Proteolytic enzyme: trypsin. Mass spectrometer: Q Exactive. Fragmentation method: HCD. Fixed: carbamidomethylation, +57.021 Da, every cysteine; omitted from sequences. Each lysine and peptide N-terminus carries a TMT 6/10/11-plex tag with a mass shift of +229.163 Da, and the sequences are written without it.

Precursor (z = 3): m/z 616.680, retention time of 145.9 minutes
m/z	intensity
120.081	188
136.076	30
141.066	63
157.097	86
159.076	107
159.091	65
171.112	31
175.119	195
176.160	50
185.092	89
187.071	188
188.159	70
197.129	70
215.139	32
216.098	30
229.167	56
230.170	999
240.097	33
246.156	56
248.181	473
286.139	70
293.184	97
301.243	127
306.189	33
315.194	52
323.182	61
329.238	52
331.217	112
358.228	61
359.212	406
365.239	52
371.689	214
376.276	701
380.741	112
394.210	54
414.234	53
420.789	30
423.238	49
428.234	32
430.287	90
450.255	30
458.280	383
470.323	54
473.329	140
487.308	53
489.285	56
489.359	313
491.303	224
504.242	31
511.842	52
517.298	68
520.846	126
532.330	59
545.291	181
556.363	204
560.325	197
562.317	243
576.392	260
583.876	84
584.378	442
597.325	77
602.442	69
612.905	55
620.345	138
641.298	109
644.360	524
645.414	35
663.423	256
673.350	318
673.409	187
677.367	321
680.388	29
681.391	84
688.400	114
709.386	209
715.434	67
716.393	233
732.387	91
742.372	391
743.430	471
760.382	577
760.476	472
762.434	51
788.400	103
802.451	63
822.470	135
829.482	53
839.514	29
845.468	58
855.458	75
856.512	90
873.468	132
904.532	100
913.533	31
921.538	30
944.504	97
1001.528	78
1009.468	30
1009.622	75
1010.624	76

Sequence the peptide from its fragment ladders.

Converting the precursor at m/z 616.680 (3+) to neutral mass gives 1847.018 Da.

y ions, from the C-terminus, starting at water plus a proton (19.018):
y2 489.359: +470.341 = a gap that could be K(+229.16) + L/I
y3 576.392: +87.033 = S
y4 663.423: +87.031 = S
y5 760.476: +97.053 = P
y7 904.532: +144.056 = a gap that could be G + S
Last y -> MH+ (whole peptide): 943.49 = a stretch of undetermined residues

Starting from a proton (1.007), the b series reads from the N-terminus:
b1 359.212: +358.205 = E with the terminal +229.16
b2 545.291: +186.079 = W
b3 673.350: +128.059 = Q
b4 760.382: +87.032 = S
b5 873.468: +113.086 = L/I
b6 944.504: +71.036 = A
b7 1001.528: +57.024 = G

b 1001.528 plus y 760.476 differs from the neutral mass plus two protons by 87.03 = S

These singly charged ions give only part of the sequence: EWQSLAGSPSS[470.341 Da]. L stands for leucine or isoleucine, which have the same mass.

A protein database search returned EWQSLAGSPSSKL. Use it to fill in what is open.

470.341 = K[TMT6plex]L (calculated 470.342)
Peptide mass: 1847.019 Da (calculated).

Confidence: very high, 99%
Ions assigned: [(159.091, "imm W"), (216.098, "internal-AGS"), (230.170, "whole tag"), (331.217, "a1"), (359.212, "b1"), (380.741, "y5++"), (489.359, "y2"), (517.298, "a2"), (532.330, "internal-SSK"), (545.291, "b2"), (576.392, "y3"), (645.414, "y4-H2O"), (663.423, "y4"), (673.350, "b3"), (732.387, "a4"), (742.372, "b4-H2O"), (760.382, "b4"), (760.476, "y5"), (845.468, "a5"), (855.458, "b5-H2O"), (873.468, "b5"), (904.532, "y7"), (944.504, "b6"), (1001.528, "b7")]